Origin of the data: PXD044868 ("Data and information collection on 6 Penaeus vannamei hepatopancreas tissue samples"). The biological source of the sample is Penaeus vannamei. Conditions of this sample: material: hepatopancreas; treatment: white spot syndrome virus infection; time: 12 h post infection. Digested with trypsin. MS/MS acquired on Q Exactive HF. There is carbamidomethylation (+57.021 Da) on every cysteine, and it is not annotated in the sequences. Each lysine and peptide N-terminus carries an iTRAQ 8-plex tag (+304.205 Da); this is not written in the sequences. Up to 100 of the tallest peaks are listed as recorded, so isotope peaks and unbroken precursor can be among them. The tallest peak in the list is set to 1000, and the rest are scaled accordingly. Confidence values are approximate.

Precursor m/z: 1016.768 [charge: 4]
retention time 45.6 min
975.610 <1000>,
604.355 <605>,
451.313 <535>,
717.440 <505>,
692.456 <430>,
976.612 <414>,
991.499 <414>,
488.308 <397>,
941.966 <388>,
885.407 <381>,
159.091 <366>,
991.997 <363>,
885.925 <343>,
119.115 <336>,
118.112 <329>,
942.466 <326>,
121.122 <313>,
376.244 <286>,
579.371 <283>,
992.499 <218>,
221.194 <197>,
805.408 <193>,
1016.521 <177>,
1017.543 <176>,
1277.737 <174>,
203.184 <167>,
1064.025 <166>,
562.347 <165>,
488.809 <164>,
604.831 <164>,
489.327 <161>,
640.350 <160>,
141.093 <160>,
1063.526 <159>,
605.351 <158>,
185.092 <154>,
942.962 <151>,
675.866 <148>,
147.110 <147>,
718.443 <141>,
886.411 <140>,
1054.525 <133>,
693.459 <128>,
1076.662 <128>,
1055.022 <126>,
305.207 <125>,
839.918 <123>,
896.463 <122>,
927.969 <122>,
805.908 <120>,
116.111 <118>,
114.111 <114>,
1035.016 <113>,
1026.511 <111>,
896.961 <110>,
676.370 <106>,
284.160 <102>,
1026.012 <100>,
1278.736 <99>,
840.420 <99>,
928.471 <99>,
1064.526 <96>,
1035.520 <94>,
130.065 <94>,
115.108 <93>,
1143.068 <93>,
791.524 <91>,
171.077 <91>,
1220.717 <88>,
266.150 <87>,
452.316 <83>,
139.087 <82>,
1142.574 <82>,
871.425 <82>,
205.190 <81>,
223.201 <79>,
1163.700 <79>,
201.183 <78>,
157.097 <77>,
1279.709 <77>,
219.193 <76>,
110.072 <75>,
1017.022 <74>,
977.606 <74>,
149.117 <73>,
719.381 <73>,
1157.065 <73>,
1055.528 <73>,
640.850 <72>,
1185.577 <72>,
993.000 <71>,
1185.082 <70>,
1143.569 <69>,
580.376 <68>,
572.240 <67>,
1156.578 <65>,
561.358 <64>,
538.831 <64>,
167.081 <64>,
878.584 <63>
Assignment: AIDIPAQ[Deamidated]GHAASGDCIVSGWGTTSEGGSTPSVLQK [very likely]
Calculated monoisotopic mass: 4063.0418 Da
Bond coverage: 25 of 34
Measured neutral mass: 4063.043 Da
Order taken from the database: P5-H9, G13-D14, T22-E25, P30-S31
Fragment assignments:
110.07 → imm. H
114.11 → reporter
115.11 → reporter
116.11 → reporter
118.11 → reporter
119.12 → reporter
121.12 → reporter
157.10 → internal PS-CO
159.09 → imm. W
167.08 → internal PS-H2O
185.09 → internal PS
266.15 → internal PSV-H2O
284.16 → internal PSV
376.24 → b1
451.31 → y1
452.32 → y1 isotope
488.31 → y6^2+
488.81 → y6^2+ isotope
489.33 → b2
538.83 → y7^2+
562.35 → y2-NH3
579.37 → y2
580.38 → y2 isotope
604.36 → b3
604.83 → b9^2+
640.35 → b10^2+
640.85 → b10^2+ isotope
675.87 → b11^2+
676.37 → b11^2+ isotope
692.46 → y3
693.46 → y3 isotope
717.44 → b4
718.44 → b4 isotope
719.38 → b12^2+
791.52 → y4
805.41 → b14^2+
805.91 → b14^2+ isotope
885.41 → b15^2+
941.97 → b16^2+
942.47 → b16^2+ isotope
942.96 → b16^2+ 2nd isotope
975.61 → y6
976.61 → y6 isotope
991.50 → b17^2+
992.00 → b17^2+ isotope
992.50 → b17^2+ 2nd isotope
993.00 → b17^2+ 3rd isotope
1026.01 → b18-H2O^2+
1026.51 → b18-H2O^2+ isotope
1035.02 → b18^2+
1035.52 → b18^2+ isotope
1054.53 → b19-H2O^2+
1055.02 → b19-H2O^2+ isotope
1055.53 → b19-H2O^2+ 2nd isotope
1063.53 → b19^2+
1064.03 → b19^2+ isotope
1064.53 → b19^2+ 2nd isotope
1076.66 → y7
1156.58 → b20^2+
1163.70 → y8
1185.08 → b21^2+
1185.58 → b21^2+ isotope
1220.72 → y9
1277.74 → y10
1278.74 → y10 isotope
1279.71 → b10